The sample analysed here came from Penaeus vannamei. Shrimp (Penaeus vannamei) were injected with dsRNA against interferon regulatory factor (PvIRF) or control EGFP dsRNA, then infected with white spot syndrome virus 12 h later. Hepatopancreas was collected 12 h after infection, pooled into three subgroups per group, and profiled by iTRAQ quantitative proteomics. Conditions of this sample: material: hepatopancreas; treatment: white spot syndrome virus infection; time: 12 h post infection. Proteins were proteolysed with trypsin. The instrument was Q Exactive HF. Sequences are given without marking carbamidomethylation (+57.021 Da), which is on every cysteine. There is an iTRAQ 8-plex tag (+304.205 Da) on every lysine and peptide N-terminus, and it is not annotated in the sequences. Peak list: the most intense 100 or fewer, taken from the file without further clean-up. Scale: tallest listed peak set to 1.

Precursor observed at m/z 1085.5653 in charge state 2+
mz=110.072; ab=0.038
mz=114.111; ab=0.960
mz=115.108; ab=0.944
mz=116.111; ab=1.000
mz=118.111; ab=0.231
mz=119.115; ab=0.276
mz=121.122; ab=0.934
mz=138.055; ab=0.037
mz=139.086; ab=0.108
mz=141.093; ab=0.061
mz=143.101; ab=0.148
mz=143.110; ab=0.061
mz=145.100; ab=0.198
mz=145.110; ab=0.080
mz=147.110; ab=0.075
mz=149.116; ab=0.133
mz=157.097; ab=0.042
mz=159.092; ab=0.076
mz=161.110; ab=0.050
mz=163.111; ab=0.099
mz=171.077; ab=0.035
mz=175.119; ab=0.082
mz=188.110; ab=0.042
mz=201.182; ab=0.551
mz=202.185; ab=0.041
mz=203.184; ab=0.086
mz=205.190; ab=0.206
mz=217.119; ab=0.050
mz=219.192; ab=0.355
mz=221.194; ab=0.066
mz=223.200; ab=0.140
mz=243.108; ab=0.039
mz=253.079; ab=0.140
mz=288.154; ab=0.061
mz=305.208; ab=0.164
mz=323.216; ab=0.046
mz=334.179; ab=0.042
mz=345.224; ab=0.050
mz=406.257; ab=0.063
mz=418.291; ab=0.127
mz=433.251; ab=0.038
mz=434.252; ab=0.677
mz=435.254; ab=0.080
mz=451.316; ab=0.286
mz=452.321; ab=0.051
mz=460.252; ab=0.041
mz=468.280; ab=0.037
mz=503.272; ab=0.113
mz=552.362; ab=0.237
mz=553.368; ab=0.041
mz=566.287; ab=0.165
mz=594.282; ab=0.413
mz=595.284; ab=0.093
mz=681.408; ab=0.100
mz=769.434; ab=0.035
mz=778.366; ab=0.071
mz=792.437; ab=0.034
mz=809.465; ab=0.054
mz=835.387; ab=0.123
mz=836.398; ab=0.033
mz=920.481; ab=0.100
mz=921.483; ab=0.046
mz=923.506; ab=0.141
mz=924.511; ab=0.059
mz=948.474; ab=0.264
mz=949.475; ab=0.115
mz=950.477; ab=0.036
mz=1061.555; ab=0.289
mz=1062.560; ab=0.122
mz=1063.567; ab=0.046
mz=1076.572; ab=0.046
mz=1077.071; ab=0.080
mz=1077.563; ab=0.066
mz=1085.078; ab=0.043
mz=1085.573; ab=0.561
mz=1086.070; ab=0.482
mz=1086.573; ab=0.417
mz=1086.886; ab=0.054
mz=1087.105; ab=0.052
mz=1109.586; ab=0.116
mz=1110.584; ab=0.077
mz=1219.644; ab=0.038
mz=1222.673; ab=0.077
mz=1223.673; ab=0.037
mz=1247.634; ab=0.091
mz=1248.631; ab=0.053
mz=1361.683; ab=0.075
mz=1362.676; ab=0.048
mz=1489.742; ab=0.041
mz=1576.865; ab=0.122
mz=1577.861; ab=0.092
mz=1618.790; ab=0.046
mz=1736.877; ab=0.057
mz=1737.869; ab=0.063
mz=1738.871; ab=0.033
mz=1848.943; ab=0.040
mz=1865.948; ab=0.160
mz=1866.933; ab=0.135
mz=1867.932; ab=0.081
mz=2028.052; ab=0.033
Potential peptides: {"ECPSGLLWNQETK": "90%"}
Formula: C81[13C]14H152N24[15N]2O29S
Precursor mass error: -8.7 ppm
Intensity explained: 71%
Bonds covered: 11 of 12
Order taken from the database: P3-S4
Peak labels:
| m/z | ion |
|---|---|
| 114.111 | reporter |
| 115.108 | reporter |
| 116.111 | reporter |
| 118.111 | reporter |
| 119.115 | reporter |
| 121.122 | reporter |
| 159.092 | imm. W |
| 243.108 | NQ internal |
| 406.257 | a1 |
| 434.252 | b1 |
| 435.254 | b1 isotope |
| 451.316 | y1 |
| 452.321 | y1 isotope |
| 468.280 | PSGLL internal |
| 552.362 | y2 |
| 553.368 | y2 isotope |
| 566.287 | a2 |
| 594.282 | b2 |
| 595.284 | b2 isotope |
| 681.408 | y3 |
| 778.366 | b4 |
| 792.437 | y4-NH3 |
| 809.465 | y4 |
| 835.387 | b5 |
| 920.481 | a6 |
| 921.483 | a6 isotope |
| 923.506 | y5 |
| 924.511 | y5 isotope |
| 948.474 | b6 |
| 949.475 | b6 isotope |
| 950.477 | b6 2nd isotope |
| 1061.555 | b7 |
| 1062.560 | b7 isotope |
| 1063.567 | b7 2nd isotope |
| 1076.572 | prec-H2O++ |
| 1077.071 | prec-NH3++ |
| 1085.573 | prec++ |
| 1086.070 | prec++ isotope |
| 1086.573 | prec++ 2nd isotope |
| 1109.586 | y6 |
| 1110.584 | y6 isotope |
| 1219.644 | a8 |
| 1222.673 | y7 |
| 1223.673 | y7 isotope |
| 1247.634 | b8 |
| 1248.631 | b8 isotope |
| 1361.683 | b9 |
| 1362.676 | b9 isotope |
| 1489.742 | b10 |
| 1576.865 | y11 |
| 1577.861 | y11 isotope |
| 1618.790 | b11 |
| 1736.877 | y12 |
| 1737.869 | y12 isotope |
| 1738.871 | y12 2nd isotope |